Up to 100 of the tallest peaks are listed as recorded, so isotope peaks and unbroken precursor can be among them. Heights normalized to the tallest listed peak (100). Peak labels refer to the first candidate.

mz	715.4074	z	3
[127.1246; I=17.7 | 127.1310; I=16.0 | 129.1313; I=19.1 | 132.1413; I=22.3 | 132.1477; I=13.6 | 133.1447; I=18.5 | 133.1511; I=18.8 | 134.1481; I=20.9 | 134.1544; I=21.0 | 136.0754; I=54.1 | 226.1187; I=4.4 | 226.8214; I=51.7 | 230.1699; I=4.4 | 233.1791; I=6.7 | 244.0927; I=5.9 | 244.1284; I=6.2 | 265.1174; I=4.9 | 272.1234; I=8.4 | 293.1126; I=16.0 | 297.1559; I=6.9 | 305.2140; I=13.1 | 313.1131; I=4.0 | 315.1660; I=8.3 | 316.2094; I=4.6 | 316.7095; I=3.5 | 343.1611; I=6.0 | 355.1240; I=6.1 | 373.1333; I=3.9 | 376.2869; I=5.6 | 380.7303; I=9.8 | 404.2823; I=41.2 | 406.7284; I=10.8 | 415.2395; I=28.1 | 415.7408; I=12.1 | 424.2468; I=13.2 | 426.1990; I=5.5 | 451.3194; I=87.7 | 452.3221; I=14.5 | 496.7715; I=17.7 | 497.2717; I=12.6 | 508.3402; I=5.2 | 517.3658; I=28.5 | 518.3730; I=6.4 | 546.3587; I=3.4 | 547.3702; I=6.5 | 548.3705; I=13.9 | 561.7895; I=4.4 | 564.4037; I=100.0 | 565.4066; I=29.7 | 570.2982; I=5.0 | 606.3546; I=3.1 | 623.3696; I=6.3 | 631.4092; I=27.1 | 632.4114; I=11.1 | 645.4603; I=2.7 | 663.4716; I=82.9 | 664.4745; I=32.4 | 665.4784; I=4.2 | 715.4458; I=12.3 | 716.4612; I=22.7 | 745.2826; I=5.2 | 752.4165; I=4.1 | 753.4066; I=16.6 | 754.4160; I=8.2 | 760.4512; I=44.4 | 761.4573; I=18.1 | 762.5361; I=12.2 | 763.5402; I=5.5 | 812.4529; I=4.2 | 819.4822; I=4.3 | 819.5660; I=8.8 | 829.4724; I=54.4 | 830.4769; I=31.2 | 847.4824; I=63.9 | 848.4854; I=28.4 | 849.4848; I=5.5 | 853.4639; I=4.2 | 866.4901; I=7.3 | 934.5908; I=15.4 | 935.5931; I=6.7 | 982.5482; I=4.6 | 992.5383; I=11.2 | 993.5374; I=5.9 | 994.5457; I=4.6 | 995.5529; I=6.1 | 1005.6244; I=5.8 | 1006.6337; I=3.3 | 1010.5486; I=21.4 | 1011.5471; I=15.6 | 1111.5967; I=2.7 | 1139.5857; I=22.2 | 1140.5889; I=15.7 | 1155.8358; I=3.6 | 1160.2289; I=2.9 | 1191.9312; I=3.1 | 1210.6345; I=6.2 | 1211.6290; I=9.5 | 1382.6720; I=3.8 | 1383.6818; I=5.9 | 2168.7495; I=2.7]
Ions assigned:
451.3194: y1 +K[+304.2071]
564.4037: y2 +L
663.4716: y3 +V
762.5361: y4 +V
819.5660: y5 +G
934.5908: y6 +N[+0.9840]
1005.6244: y7 +A
404.2823: b1 +[+304.2071]-V
517.3658: b2 +L
631.4092: b3 +N
760.4512: b4 +E
847.4824: b5 +S
1010.5486: b6 +Y
1139.5857: b7 +E
1210.6345: b8 +A
1382.6720: b10 +N[+0.9840]G
645.4603: y3-H2O
829.4724: b5-H2O
992.5383: b6-H2O
376.2869: a1
982.5482: a6
1111.5967: a7
244.0927: internal NE
265.1174: internal YE-CO
272.1234: internal N[+0.9840]GV
293.1126: internal YE
343.1611: internal AN[+0.9840]GV
373.1333: internal EAN[+0.9840]G
136.0754: Y immonium
305.2140: whole tag
127.1246: reporter
127.1310: reporter
129.1313: reporter
132.1413: reporter
132.1477: reporter
133.1447: reporter
133.1511: reporter
134.1481: reporter
134.1544: reporter
452.3221: y1 13C
518.3730: b2 13C
565.4066: y2 13C
632.4114: b3 13C
664.4745: y3 13C
665.4784: y3 13C2
761.4573: b4 13C
763.5402: y4 13C
830.4769: b5-H2O 13C
848.4854: b5 13C
849.4848: b5 13C2
935.5931: y6 13C
993.5374: b6-H2O 13C
994.5457: b6-H2O 13C2
1006.6337: y7 13C
1011.5471: b6 13C
1140.5889: b7 13C
1383.6818: b10 13C
Likeliest peptide: [+304.2071]-VLNESYEAN[+0.9840]GVVLK[+304.2071] [secure]
Modifications: a TMTpro tag on the N-terminus, deamidation on N9 and a TMTpro tag on K14 | Theoretical neutral mass: 2143.2022 Da | Precursor mass error: -0.8 ppm | Share of listed intensity explained: 76% | Organism: Bdellovibrio bacteriovorus | Neutral mass: 2143.200 Da | Residues whose order the peaks leave open: none

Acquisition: The digestion used trypsin. Data were collected on Orbitrap Fusion Lumos.